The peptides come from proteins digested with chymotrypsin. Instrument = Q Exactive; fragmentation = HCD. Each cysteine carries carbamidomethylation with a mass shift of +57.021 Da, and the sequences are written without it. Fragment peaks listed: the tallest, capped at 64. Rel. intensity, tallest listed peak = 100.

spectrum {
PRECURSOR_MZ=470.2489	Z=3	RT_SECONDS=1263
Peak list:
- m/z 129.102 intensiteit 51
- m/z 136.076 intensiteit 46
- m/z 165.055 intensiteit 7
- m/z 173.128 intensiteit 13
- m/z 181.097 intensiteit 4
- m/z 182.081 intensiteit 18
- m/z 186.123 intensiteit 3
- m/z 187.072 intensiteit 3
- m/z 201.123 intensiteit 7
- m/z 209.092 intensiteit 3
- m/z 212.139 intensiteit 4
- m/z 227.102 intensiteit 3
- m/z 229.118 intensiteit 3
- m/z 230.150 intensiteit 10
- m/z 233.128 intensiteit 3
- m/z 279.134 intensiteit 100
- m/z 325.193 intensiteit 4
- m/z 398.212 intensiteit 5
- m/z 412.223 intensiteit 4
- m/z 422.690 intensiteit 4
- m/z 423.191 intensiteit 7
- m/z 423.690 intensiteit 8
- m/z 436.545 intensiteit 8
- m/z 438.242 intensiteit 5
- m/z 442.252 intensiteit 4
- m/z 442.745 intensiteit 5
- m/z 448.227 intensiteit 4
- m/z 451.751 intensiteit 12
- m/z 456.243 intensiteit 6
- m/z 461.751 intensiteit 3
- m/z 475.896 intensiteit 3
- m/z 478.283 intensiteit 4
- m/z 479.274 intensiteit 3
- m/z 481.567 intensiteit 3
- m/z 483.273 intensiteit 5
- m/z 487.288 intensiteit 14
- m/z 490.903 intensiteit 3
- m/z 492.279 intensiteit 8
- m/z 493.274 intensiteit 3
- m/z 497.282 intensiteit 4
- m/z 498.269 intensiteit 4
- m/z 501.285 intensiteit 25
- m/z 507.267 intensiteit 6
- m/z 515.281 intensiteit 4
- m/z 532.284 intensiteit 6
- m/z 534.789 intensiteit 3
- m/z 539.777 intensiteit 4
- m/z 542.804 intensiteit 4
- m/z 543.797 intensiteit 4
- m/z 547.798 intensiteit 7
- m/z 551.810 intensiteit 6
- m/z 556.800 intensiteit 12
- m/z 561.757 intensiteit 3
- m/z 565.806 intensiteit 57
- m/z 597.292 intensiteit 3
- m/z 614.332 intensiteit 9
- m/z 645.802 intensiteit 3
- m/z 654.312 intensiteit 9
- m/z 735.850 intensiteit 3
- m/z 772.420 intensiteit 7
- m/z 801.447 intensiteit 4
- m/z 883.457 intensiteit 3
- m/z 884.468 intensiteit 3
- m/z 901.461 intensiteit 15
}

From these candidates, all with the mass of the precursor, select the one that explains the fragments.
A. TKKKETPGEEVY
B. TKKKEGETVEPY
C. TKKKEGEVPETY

The peptide is TKKKEGETVEPY (B).

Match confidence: 98%
Peaks accounted for:
m/z 136.076: immonium Y
m/z 173.128: internal TV-CO
m/z 182.081: y1
m/z 187.072: internal EG
m/z 201.123: internal TV
m/z 209.092: internal EP-H2O
m/z 212.139: b2-H2O
m/z 227.102: internal EP
m/z 229.118: internal VE
m/z 230.150: b2
m/z 279.134: y2
m/z 442.745: b8-H2O++
m/z 451.751: b8++
m/z 492.279: b9-H2O++
m/z 501.285: b9++
m/z 556.800: b10-H2O++
m/z 565.806: b10++
m/z 614.332: b11++
m/z 801.447: b7